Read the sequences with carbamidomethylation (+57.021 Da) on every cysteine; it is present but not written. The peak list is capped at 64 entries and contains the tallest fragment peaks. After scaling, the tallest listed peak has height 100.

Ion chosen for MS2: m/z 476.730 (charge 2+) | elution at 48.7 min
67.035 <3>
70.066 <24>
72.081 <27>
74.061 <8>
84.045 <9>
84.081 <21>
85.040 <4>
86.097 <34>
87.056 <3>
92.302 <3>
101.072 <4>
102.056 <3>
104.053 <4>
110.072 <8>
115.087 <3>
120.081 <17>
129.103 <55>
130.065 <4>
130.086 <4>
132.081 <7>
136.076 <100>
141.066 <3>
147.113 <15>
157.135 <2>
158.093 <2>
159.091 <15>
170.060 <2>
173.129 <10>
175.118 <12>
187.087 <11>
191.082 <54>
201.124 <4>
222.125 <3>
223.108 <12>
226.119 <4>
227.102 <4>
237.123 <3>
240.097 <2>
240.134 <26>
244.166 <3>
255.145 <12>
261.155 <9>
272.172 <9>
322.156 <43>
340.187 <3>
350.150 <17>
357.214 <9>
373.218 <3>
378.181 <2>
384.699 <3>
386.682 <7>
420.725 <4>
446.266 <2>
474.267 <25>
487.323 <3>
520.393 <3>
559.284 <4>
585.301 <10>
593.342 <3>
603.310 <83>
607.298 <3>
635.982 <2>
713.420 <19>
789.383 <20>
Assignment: YWETTPR
Posterior probability: 99%
Calculated mass: 951.4450 Da; Intensity explained: 49%; Backbone bonds with an ion: 6 of 6
Identified fragments:
- immonium Y, 136.076
- y5, 603.310
- a2, 322.156
- y4, 474.267
- immonium P, 70.066
- y6, 789.383
- b2, 350.150
- immonium W, 159.091
- y1, 175.118
- y2-NH3, 255.145
- y5-H2O, 585.301
- y2, 272.172
- immonium E-H2O, 84.045
- immonium T, 74.061
- y6-NH3 2+, 386.682
- y3, 373.218
- immonium E, 102.056
- y1-NH3, 158.093

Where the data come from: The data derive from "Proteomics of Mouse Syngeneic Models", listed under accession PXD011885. The sample comes from Mus musculus. Sample conditions: strain: CT26; tumor type: colorectal cancer; extract: membrane-enriched fraction. Enzyme used for proteolysis: trypsin. Spectra were acquired by HCD fragmentation; the instrument was Q Exactive.